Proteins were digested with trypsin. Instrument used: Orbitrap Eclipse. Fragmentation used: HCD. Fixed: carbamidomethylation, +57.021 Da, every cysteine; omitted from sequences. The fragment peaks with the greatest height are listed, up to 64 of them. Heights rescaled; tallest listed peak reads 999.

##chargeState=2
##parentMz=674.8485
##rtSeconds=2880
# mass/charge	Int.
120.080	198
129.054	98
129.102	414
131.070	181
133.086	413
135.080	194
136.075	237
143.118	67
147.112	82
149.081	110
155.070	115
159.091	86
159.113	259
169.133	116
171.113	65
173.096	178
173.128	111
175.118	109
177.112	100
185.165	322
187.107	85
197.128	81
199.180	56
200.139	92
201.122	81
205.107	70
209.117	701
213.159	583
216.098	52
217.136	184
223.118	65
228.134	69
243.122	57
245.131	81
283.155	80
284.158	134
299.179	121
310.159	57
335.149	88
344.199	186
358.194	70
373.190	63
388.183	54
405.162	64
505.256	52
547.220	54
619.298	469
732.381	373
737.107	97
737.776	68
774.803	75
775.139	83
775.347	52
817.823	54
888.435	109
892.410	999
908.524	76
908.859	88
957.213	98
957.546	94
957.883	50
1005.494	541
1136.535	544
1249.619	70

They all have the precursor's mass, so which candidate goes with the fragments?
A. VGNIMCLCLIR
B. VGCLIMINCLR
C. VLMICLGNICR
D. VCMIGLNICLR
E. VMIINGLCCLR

Option C. Ion types: b and y; matched: 2 for A, 2 for B, 10 for C, 2 for D and 5 for E.

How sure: secure, 99%
Assignments: {"175.118": "y1", "335.149": "y2", "619.298": "y5", "732.381": "y6", "892.410": "y7", "1005.494": "y8", "1136.535": "y9", "1249.619": "y10", "213.159": "b2", "344.199": "b3", "185.165": "a2", "143.118": "LG-CO internal", "171.113": "LG internal", "200.139": "NI-CO internal", "217.136": "LM-CO internal", "228.134": "NI internal", "245.131": "LM internal", "405.162": "MIC internal"}